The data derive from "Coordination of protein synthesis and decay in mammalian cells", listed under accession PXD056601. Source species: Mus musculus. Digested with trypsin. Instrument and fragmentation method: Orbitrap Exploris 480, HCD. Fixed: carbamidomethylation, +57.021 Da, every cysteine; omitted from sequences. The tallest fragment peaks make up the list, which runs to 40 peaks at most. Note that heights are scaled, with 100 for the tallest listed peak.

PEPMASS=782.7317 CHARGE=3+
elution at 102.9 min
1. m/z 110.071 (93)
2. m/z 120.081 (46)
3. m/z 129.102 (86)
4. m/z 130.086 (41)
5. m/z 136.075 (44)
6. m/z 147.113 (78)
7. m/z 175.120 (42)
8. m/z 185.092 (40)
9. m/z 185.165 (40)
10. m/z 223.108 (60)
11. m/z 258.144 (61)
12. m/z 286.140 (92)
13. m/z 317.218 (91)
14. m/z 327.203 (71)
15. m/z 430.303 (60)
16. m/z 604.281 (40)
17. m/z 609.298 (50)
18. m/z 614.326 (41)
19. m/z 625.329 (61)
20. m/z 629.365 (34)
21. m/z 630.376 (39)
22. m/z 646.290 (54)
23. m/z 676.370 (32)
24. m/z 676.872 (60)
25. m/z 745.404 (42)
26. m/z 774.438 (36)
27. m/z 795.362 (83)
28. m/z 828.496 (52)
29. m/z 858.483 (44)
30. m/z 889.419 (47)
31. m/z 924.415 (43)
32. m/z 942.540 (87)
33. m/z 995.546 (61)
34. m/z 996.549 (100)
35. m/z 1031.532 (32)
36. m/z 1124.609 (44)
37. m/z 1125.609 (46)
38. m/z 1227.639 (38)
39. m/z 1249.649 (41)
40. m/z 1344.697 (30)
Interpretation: N[+0.9840]GLLTDHHICEINGQNVIGLK
Probability correct: 0.85
Next best: none
Modifications: deamidation on N1
Monoisotopic mass: 2345.1798 Da
Error: -2.8 ppm
Explained intensity: 43%
Protein: Syntenin-1 (Sdcbp, O08992)
Precursor neutral mass: 2345.173 Da
Residues the ladder does not order: N1-L3, L4-H8, C10-E11, G14-V17, G19-L20
Identified fragments: 110.071 (Imm-H), 286.140 (b3), 317.218 (y3), 942.540 (y9), 129.102 (y1-H2O), 147.113 (y1), 327.203 (internal-NVI), 258.144 (a3), 430.303 (y4), 646.290 (b11++), 828.496 (y8), 889.419 (b8), 130.086 (y1-NH3), 1344.697 (y12)